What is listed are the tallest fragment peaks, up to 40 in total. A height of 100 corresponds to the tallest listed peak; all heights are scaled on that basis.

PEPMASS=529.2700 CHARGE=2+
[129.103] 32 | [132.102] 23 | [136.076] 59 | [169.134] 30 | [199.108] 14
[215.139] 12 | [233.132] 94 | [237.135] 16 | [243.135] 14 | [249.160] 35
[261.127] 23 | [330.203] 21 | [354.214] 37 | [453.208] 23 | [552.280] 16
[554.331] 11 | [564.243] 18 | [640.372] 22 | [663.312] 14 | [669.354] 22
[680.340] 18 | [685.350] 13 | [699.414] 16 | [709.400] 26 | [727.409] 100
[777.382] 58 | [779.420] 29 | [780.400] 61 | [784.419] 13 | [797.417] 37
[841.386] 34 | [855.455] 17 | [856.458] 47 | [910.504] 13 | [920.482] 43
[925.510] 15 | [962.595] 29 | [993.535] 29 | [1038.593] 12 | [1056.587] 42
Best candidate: M(+15.99)LQDSIHVV [high]
Modified residues: oxidation on M1
Formula: C45H76N12O15S
Calculated mass: 1056.5274 Da
Matched intensity: 25%
Backbone bonds with an ion: 6 of 8
Observed mass: 1056.525 Da
Explained peaks:
233.13 → a2
261.13 → b2
354.21 → y3
453.21 → internal DSIH
554.33 → y5
669.35 → y6
797.42 → y7
841.39 → b7
910.50 → y8

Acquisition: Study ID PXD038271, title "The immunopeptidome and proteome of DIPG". The sample originates from Homo sapiens. Sample conditions: strain: SU-DIPG35; material: cultured cells; health: diffuse intrinsic pontine glioma; medium: tumor stem medium; extract: HLA-A2 peptide pull-down (BB7.2); method: Q Exactive Plus, nanoLC-MS/MS DDA. No digest: the peptides were measured without adding a protease.